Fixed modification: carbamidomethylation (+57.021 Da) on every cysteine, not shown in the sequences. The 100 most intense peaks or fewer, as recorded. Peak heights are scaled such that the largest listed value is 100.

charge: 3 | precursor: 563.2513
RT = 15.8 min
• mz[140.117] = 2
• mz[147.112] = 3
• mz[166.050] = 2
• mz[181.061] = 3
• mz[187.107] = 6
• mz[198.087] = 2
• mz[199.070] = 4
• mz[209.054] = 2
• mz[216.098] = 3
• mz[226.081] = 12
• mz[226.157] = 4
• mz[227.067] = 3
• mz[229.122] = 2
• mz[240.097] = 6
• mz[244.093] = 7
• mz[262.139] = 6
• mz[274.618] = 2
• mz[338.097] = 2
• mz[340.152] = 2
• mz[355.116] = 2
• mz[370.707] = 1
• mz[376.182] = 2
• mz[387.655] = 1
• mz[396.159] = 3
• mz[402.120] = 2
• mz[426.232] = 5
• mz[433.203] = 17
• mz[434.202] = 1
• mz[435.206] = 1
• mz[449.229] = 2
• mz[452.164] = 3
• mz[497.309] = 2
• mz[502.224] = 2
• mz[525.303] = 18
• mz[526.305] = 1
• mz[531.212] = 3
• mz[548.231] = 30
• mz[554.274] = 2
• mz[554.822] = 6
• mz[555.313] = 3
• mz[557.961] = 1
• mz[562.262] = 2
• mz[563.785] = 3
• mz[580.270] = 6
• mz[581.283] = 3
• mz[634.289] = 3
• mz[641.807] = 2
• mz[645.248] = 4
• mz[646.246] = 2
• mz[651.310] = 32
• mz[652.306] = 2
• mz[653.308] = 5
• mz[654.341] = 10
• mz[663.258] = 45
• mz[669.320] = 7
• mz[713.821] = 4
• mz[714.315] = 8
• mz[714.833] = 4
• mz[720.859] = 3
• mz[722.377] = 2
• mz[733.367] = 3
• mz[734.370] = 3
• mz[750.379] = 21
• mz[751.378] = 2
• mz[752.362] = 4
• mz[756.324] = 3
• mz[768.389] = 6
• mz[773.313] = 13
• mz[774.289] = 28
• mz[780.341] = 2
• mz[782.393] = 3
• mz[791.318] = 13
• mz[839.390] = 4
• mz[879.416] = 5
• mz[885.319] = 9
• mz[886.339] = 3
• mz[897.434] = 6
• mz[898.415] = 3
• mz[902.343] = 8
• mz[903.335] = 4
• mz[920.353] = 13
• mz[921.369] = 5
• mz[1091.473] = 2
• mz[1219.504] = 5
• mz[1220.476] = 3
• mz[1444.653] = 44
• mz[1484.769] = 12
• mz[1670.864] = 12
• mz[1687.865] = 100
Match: ENPKEAVEQDN(deam)GNDK
Probability: 99%
Mods: deamidation on N11
Elemental formula: C67H106N20O31
Calculated monoisotopic mass: 1686.7333 Da
Error: -0.7 ppm
Matched intensity: 60%
Backbone bonds with an ion: 11 of 14
From protein: Heat shock protein 23 (Hsp23, P02516)
Protein positions: 172-186
Residues whose order the peaks leave open: E1-N2, P3-K4, E5-A6
Peak labels: 147.112 y1; 216.098 a2; 226.081 b2-H2O; 226.157 internal-PK; 227.067 b2-NH3; 244.093 b2; 262.139 y2; 274.618 y5(2+); 376.182 y3; 396.159 y7(2+); 426.232 internal-PKEA; 433.203 y4; 434.202 y4+i; 435.206 y4+2i; 452.164 y8-NH3(2+); 525.303 internal-PKEAV; 526.305 internal-PKEAV+i; 548.231 y5; 580.270 b5-H2O; 645.248 y6-H2O; 646.246 y6-H2O+i; 651.310 b6-H2O; 654.341 internal-PKEAVE; 663.258 y6; 669.320 b6; 714.315 y13-NH3(2+); 750.379 b7-H2O; 751.378 b7-H2O+i; 768.389 b7; 773.313 y7-H2O; 774.289 y7-NH3; 791.318 y7; 879.416 b8-H2O; 897.434 b8; 902.343 y8-H2O; 903.335 y8-NH3; 920.353 y8; 1219.504 y11; 1444.653 y13

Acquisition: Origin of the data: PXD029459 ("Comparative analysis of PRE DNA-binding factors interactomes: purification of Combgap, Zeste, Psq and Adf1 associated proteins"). Taxonomy: Drosophila melanogaster. S2 nuclear extract immunoprecipitated with antibody-coupled protein A Sepharose, SDS elution, TCA precipitation, SDC reduction/alkylation, trypsin digestion, SDB-RPS StageTip cleanup; nanoLC C18 reverse phase, Orbitrap Fusion Lumos, DDA with HCD. Recorded for this sample: strain: S2 cells; material: nuclear extract; extract: immunoprecipitation eluate. Protein digestion was performed with trypsin. Note that the instrument was Orbitrap Fusion Lumos.